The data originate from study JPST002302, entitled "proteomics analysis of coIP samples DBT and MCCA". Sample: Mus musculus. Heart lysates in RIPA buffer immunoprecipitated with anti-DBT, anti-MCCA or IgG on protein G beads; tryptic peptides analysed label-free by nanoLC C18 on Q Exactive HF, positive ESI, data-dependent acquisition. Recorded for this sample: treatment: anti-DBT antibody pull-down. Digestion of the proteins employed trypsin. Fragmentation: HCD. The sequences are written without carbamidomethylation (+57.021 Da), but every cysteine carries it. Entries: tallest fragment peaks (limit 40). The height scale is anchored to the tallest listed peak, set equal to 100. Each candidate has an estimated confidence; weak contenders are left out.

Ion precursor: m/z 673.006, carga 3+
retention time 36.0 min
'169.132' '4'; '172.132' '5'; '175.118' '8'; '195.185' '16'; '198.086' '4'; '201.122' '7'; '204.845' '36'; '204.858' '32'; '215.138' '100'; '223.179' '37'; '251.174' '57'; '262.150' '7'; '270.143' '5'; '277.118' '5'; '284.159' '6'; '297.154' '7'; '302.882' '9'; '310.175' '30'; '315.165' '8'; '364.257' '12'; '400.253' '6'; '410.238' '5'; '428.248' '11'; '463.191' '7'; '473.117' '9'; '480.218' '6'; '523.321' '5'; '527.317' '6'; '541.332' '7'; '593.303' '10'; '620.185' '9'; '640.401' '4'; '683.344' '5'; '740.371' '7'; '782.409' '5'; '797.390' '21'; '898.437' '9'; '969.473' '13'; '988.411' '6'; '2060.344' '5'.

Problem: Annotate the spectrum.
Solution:
175.118 → y1 +R
262.150 → y2 +S
480.218 → y3 +W[Dioxidation]
593.303 → y4 +I
297.154 → y4²⁺
740.371 → y5 +F
797.390 → y6 +G
898.437 → y7 +T
969.473 → y8 +A
201.122 → b2 +LS
463.191 → y3-NH3
284.159 → b3-H2O

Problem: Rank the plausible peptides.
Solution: LSTAQSTVLM[Oxidation]ATGFIW[Dioxidation]SR - fairly confident